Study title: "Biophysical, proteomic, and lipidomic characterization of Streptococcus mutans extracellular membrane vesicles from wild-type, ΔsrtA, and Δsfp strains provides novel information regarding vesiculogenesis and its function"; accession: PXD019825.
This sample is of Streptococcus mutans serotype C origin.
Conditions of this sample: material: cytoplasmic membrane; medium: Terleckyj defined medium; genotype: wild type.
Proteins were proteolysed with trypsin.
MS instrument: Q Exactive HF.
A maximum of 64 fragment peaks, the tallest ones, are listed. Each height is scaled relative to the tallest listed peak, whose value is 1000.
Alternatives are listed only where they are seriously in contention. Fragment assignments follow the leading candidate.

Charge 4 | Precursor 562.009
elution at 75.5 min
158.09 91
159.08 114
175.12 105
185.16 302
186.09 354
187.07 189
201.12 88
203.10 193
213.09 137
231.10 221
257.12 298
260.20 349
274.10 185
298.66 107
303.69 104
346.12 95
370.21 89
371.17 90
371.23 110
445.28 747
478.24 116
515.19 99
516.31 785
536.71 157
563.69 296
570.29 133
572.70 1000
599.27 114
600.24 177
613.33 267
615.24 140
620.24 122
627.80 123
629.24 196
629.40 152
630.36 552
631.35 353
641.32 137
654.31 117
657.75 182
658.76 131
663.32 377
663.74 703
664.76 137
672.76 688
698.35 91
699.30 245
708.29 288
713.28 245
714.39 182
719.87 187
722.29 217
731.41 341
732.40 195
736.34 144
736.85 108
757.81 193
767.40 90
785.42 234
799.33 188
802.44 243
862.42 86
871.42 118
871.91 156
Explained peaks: 257.12 int. AGQ; 260.20 y2; 274.10 b3; 346.12 int. TED; 370.21 int. AGQI; 371.17 int. NAGQ; 371.23 y3-NH3; 445.28 y4; 516.31 y5; 613.33 y6-NH3; 627.80 y12++; 630.36 y6; 654.31 y13-H2O++; 663.32 y13++; 719.87 y14++; 731.41 y7; 785.42 y8-NH3; 802.44 y8; 862.42 y17-H2O++; 871.42 y17++; 871.91 y17++ isotope
Top hit: SGETEDSTIADISVATNAGQIK and a calcium ion in place of two protons (+37.947 Da), position not fixed by the fragments (probable, 90%)
Protein match: Enolase (eno, Q8DTS9)
Residues: 371-392